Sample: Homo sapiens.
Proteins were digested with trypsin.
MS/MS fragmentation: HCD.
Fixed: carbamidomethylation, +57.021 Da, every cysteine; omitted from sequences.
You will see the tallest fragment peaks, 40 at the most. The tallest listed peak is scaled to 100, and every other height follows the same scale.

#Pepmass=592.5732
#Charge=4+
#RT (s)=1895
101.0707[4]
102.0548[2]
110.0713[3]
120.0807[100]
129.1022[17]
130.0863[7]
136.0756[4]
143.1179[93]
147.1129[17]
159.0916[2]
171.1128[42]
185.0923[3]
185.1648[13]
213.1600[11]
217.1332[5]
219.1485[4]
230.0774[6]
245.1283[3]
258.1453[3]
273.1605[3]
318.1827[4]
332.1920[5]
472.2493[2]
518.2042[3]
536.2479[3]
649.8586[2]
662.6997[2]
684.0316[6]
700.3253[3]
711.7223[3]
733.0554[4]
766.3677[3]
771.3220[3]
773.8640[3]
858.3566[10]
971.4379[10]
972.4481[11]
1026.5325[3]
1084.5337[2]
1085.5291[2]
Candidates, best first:
1. AVFPSIVGRPRHQGVMVGM(ox)GQK - favoured
2. AVFPSIVGRPRHQGVM(ox)VGMGQK - outside chance
Peak annotations (first sequence):
120.0807 Imm-F
143.1179 a2
171.1128 b2
147.1129 y1
129.1022 y1-18
185.1648 internal IV-28
213.1600 internal IV
130.0863 y1-17
684.0316 y19^3
217.1332 internal FP-28
332.1920 y3
101.0707 Imm-Q
733.0554 y20^3
318.1827 b3
185.0923 internal PS
110.0713 Imm-H
258.1453 y2-17
536.2479 y5
766.3677 y7
245.1283 internal FP
472.2493 y5-64